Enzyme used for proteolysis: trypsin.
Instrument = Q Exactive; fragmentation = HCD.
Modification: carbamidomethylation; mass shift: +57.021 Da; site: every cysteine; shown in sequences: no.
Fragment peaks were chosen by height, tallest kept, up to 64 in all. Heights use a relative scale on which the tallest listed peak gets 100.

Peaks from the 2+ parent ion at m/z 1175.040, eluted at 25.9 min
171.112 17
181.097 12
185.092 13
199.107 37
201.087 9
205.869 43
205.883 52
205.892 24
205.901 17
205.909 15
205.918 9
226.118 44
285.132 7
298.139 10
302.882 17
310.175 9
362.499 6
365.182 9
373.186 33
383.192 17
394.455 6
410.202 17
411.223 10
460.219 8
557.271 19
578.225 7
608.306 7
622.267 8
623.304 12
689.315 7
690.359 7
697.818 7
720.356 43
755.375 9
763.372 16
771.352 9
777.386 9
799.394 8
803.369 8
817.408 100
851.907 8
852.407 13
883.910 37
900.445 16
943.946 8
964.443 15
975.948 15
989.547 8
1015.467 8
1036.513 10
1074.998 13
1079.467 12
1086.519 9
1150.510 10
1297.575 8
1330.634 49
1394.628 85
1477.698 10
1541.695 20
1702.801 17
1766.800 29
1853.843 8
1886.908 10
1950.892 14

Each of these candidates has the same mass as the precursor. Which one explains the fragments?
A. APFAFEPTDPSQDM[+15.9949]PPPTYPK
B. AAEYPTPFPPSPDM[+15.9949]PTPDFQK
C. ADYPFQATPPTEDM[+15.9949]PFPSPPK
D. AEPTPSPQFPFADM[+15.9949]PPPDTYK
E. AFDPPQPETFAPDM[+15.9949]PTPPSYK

Choice D, AEPTPSPQFPFADM[+15.9949]PPPDTYK. b and y ions matched in the spectrum: 0 for A, 0 for B, 0 for C, 21 for D and 1 for E.

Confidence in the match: very strong, 99%
Assignments:
- 817.408: y(7)+
- 1394.628: y(12)+
- 1330.634: y(12)-CH4SO+
- 226.118: int PQ
- 720.356: y(6)+
- 199.107: int PT
- 883.910: y(15)++
- 373.186: int PQF
- 1766.800: y(15)+
- 1541.695: y(13)+
- 557.271: int PSPQF
- 171.112: int PT-CO
- 383.192: int PTPS
- 1702.801: y(15)-CH4SO+
- 410.202: int PSPQ
- 900.445: y(8)-CH4SO+
- 975.948: y(17)++
- 964.443: y(8)+
- 1950.892: y(17)+
- 852.407: y(15)-CH4SO++ M+1
- 185.092: int PS
- 1074.998: y(19)++
- 623.304: y(5)+
- 1079.467: y(9)+
- 181.097: int PT-H2O
- 1477.698: y(13)-CH4SO+
- 298.139: b(3)+
- 1150.510: y(10)+
- 411.223: y(3)+
- 310.175: y(2)+
- 771.352: y(13)++
- 201.087: b(2)+
- 1853.843: y(16)+
- 1297.575: y(11)+
- 799.394: y(7)-H2O+
- 851.907: y(15)-CH4SO++
- 460.219: int SPQF
- 943.946: y(17)-CH4SO++
- 1015.467: y(9)-CH4SO+
- 697.818: y(12)++
- 608.306: int PTPSPQ
- 578.225: int PFADM[+15.9949]